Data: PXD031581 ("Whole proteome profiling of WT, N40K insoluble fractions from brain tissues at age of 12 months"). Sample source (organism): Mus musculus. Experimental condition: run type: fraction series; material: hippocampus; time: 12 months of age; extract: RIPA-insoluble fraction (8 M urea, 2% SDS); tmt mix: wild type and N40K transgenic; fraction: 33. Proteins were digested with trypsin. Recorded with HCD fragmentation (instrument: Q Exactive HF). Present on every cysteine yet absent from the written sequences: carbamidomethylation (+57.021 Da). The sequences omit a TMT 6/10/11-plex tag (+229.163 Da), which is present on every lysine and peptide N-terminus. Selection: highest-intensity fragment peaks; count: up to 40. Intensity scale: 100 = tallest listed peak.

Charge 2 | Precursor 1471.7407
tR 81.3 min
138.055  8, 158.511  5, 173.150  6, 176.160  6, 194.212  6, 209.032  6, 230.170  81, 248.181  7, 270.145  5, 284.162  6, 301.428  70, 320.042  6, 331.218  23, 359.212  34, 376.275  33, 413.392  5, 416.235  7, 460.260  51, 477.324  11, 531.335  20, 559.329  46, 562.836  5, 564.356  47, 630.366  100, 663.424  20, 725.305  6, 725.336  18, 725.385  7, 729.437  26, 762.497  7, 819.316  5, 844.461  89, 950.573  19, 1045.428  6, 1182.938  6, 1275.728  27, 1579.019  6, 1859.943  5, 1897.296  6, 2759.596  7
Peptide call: ETVAVDPTAMDTDCGSLSTVVSTK, 99%
Modifications: only the fixed ones
Chemical formula: C117[13C]8H210N28[15N]2O46S2
Theoretical neutral mass: 2941.4666 Da
Share of listed intensity explained: 72%
Cleavages seen: 12 of 23
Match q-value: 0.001
Fragment ions: cleaved tag = 230.170, internal PTA = 270.145, a1 = 331.218, b1 = 359.212, y1 = 376.275, b2 = 460.260, y2 = 477.324, a3 = 531.335, b3 = 559.329, y3 = 564.356, b4 = 630.366, y4 = 663.424, b5 = 729.437, y5 = 762.497, b6 = 844.461, y7 = 950.573